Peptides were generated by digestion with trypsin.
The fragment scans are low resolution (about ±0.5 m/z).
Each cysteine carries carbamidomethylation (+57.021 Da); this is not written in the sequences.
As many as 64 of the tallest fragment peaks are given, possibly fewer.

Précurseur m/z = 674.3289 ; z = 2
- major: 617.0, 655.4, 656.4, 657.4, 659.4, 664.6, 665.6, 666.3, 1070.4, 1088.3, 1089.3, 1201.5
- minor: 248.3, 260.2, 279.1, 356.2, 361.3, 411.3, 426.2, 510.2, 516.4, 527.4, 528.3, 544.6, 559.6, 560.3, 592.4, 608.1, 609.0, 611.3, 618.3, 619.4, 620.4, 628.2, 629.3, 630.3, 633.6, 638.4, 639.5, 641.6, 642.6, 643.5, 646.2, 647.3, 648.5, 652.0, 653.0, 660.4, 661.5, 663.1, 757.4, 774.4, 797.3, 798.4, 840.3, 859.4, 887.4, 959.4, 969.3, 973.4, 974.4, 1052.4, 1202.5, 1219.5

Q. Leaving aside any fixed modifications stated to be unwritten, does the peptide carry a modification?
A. None to report.

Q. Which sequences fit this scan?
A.
1) DNSGSIDRNELK	very high, 99%

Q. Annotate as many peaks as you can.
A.
260.2  y2
356.2  b4-H2O
516.4  y9^2+
617.0  y11^2+
659.4  y5
660.4  y5 M+1
665.6  p-H2O^2+
666.3  p-NH3^2+
757.4  y6-NH3
774.4  y6
887.4  y7
959.4  b9
1070.4  b10-H2O
1088.3  b10
1089.3  b10 M+1
1201.5  b11
1202.5  b11 M+1

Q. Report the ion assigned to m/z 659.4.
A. Ion: y5. m/z: 659.4. Corresponds to the last 5 residues (RNELK), charge 1+.

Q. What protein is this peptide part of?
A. EF-hand domain-containing protein (A0A8W8MVB7), residues 122 to 133; it is shared, with other genes numbering 2.